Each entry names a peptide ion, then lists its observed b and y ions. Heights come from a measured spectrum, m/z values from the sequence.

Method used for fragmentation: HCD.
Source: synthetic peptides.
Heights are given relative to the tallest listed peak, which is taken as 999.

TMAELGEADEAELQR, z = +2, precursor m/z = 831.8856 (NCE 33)
[175.12]=137 y1
[233.10]=423 b2
[303.18]=65 y2
[304.13]=290 b3
[416.26]=130 y3
[433.18]=211 b4
[545.30]=69 y4
[546.26]=24 b5
[603.28]=15 b6
[615.80]=17 y11^2
[616.34]=166 y5
[715.84]=5 y13^2
[732.32]=9 b7
[745.38]=247 y6
[860.41]=231 y7
[931.45]=394 y8
[1060.49]=193 y9
[1117.51]=999 y10
[1230.60]=377 y11
[1359.64]=125 y12
[1430.68]=173 y13

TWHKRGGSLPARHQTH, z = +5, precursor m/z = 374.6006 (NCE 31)
[129.07]=116 y2^2
[156.08]=999 y1
[213.10]=8 b3^2
[256.14]=6 b6^3
[257.12]=160 y2
[261.62]=16 y4^2
[282.82]=302 y7^3
[288.13]=84 b2
[320.51]=4 y8^3
[339.68]=40 y5^2
[374.21]=18 b10^3
[375.19]=323 y6^2
[383.71]=12 b6^2
[412.22]=21 b7^2
[423.72]=727 y7^2
[425.19]=42 b3
[439.57]=7 y12^3
[449.92]=5 b12^3
[455.74]=165 b8^2
[480.26]=13 y8^2
[482.27]=53 y13^3
[512.28]=20 b9^2
[522.24]=26 y4
[527.95]=33 y14^3
[678.34]=18 y5
[749.38]=25 y6
[846.43]=13 y7

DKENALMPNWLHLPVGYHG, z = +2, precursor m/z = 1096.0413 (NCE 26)
[213.10]=240 y2
[433.18]=152 y4
[558.25]=157 b5
[629.30]=712 y6
[671.34]=290 b6
[742.39]=172 y7
[802.38]=692 b7
[879.45]=145 y8
[1058.53]=232 b18^2
[1292.65]=125 y11
[1389.71]=999 y12
[1520.75]=223 y13
[1562.78]=280 b13

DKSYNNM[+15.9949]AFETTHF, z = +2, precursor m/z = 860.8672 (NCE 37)
[244.13]=370 b2
[303.15]=999 y2
[331.16]=257 b3
[404.19]=233 y3
[494.22]=65 b4
[505.24]=224 y4
[608.27]=69 b5
[634.28]=204 y5
[781.35]=149 y6
[852.39]=195 y7
[940.38]=48 b8

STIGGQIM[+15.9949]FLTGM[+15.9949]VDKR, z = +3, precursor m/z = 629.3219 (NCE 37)
[175.12]=396 y1
[189.09]=389 b2
[303.21]=999 y2
[411.71]=43 y7^2
[418.24]=115 y3
[468.25]=34 y8^2
[517.31]=82 y4
[541.79]=62 y9^2
[544.27]=17 b6
[615.30]=72 y10^2
[657.36]=287 b7
[664.34]=49 y5
[671.85]=52 y11^2
[721.37]=295 y6
[764.39]=52 y13^2
[792.90]=92 y14^2
[804.39]=28 b8
[822.41]=503 y7
[849.44]=17 y15^2
[935.50]=220 y8
[1064.54]=35 b10
[1082.57]=271 y9
[1165.59]=280 b11
[1229.60]=93 y10
[1342.69]=23 y11

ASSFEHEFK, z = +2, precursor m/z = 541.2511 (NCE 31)
[147.11]=999 y1
[159.08]=554 b2
[294.18]=418 y2
[418.70]=171 y6^2
[423.22]=172 y3
[462.22]=968 y7^2
[505.73]=876 y8^2
[560.28]=369 y4
[659.28]=160 b6
[689.33]=452 y5
[788.32]=226 b7
[836.39]=429 y6
[923.43]=634 y7
[1010.46]=337 y8

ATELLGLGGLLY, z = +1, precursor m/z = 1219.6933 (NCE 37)
[173.09]=357 b2
[182.08]=47 y1
[295.17]=135 y2
[302.13]=999 b3
[415.22]=486 b4
[465.27]=109 y4
[522.29]=122 y5
[528.30]=57 b5
[585.32]=182 b6
[635.38]=37 y6
[692.40]=21 y7
[698.41]=27 b7
[755.43]=14 b8
[812.45]=38 b9

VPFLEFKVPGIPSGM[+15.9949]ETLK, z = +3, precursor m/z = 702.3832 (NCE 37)
[147.11]=172 y1
[197.13]=381 b2
[260.20]=72 y2
[344.20]=149 b3
[361.24]=99 y3
[431.25]=51 b7^2
[439.72]=539 y8^2
[457.28]=99 b4
[490.29]=76 y4
[529.31]=18 b9^2
[586.32]=196 b5
[637.32]=24 y5
[694.34]=178 y6
[706.40]=27 b13^2
[733.39]=115 b6
[781.38]=371 y7
[861.49]=206 b7
[878.43]=999 y8
[960.56]=115 b8
[991.51]=22 y9
[1048.53]=48 y10
[1145.59]=286 y11
[1244.66]=33 y12

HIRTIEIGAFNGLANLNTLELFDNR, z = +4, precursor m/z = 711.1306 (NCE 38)
[175.12]=229 y1
[251.15]=87 b2
[254.65]=22 b4^2
[276.13]=48 y4^2
[289.16]=999 y2
[375.72]=265 b6^2
[404.19]=170 y3
[407.25]=36 b3
[432.26]=74 b7^2
[437.24]=74 b12^3
[460.77]=481 b8^2
[496.29]=731 b9^2
[508.30]=26 b4
[551.26]=403 y4
[569.82]=270 b10^2
[574.32]=36 b16^3
[617.82]=20 y10^2
[621.38]=84 b5
[626.84]=234 b11^2
[655.35]=980 b12^2
[664.34]=544 y5
[711.90]=209 b13^2
[747.41]=160 b14^2
[750.43]=362 b6
[793.38]=559 y6
[804.44]=141 b15^2
[852.44]=44 y15^2
[860.98]=37 b16^2
[863.51]=163 b7
[906.47]=336 y7
[920.53]=183 b8
[991.57]=379 b9
[1007.52]=230 y8
[1121.56]=288 y9
[1138.64]=106 b10
[1234.64]=44 y10
[1252.68]=25 b11
[1309.70]=57 b12
[1348.69]=45 y11
[1422.79]=22 b13

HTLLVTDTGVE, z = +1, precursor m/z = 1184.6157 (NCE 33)
[148.06]=11 y1
[239.11]=999 b2
[247.13]=17 y2
[304.15]=7 y3
[352.20]=555 b3
[405.20]=20 y4
[465.28]=868 b4
[564.35]=433 b5
[621.27]=12 y6
[665.40]=74 b6
[780.43]=177 b7
[881.47]=50 b8
[938.49]=89 b9
[1037.56]=77 b10

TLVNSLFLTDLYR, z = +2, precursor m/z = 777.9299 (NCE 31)
[175.12]=347 y1
[215.14]=999 b2
[314.21]=172 b3
[428.25]=95 b4
[451.27]=171 y3
[667.34]=350 y5
[780.43]=375 y6
[927.49]=913 y7
[1040.58]=345 y8
[1127.61]=273 y9
[1241.65]=579 y10
[1340.72]=290 y11

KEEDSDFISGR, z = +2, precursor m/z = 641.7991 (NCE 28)
[175.12]=40 y1
[232.14]=30 y2
[258.14]=181 b2
[319.17]=192 y3
[387.19]=96 b3
[432.26]=108 y4
[502.21]=183 b4
[579.32]=416 y5
[589.25]=31 b5
[694.35]=150 y6
[704.27]=177 b6
[781.38]=455 y7
[851.34]=53 b7
[896.41]=352 y8
[964.43]=76 b8
[1025.45]=884 y9
[1051.46]=13 b9
[1154.50]=999 y10